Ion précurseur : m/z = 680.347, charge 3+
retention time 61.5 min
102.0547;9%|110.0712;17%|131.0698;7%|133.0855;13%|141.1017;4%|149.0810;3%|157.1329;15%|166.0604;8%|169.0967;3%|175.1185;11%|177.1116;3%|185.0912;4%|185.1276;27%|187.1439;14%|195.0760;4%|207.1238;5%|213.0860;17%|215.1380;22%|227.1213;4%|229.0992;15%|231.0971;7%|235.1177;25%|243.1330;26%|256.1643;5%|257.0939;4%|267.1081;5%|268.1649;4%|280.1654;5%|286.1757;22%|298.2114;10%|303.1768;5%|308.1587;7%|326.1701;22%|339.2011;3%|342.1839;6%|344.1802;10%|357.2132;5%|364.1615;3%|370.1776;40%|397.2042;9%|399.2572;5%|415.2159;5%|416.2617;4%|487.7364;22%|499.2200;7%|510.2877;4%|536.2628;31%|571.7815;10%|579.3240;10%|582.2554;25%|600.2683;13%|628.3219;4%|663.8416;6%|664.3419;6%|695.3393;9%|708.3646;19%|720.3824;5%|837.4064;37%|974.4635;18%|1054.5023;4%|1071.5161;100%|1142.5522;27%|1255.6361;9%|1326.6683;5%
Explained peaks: 1071.5161 = y8; 370.1776 = b3; 837.4064 = y6; 536.2628 = y8^2+; 185.1276 = int. LA; 1142.5522 = y9; 243.1330 = int. LE; 235.1177 = int. PH; 582.2554 = b5-H2O; 487.7364 = y7^2+; 286.1757 = int. TLA; 215.1380 = int. TL; 326.1701 = int. LET-H2O; 708.3646 = y5; 974.4635 = y7; 213.0860 = int. ET-H2O; 110.0712 = immonium H; 157.1329 = int. LA-CO; 229.0992 = a2; 187.1439 = int. TL-CO; 600.2683 = b5; 175.1185 = y1; 579.3240 = y4; 298.2114 = int. LAL; 571.7815 = y9^2+; 344.1802 = int. LET; 695.3393 = b6-H2O; 102.0547 = immonium E; 1255.6361 = y10; 231.0971 = int. ET; 499.2200 = b4; 664.3419 = y11^2+ isotope; 342.1839 = a3; 663.8416 = y11^2+; 267.1081 = int. HE; 1326.6683 = y11; 415.2159 = int. ETLA; 207.1238 = int. PH-CO; 399.2572 = int. TLAL; 720.3824 = y12^2+; 256.1643 = int. ALA; 303.1768 = y2; 257.0939 = b2; 628.3219 = y10^2+; 268.1649 = int. TLA-H2O; 416.2617 = y3; 141.1017 = int. AP-CO; 364.1615 = int. PHE; 169.0967 = int. AP
Assignment: C[Pyro-carbamidomethyl]LLETLALAPHEEYIQR, favoured, 75%

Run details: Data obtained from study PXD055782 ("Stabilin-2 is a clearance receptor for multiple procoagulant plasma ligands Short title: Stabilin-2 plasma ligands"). The sample derives from Homo sapiens. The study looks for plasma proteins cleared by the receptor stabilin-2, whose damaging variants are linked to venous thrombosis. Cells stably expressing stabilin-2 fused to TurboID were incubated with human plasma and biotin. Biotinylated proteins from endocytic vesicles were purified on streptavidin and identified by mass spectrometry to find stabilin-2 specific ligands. The proteins had been digested by trypsin. These are HCD spectra acquired on Q Exactive.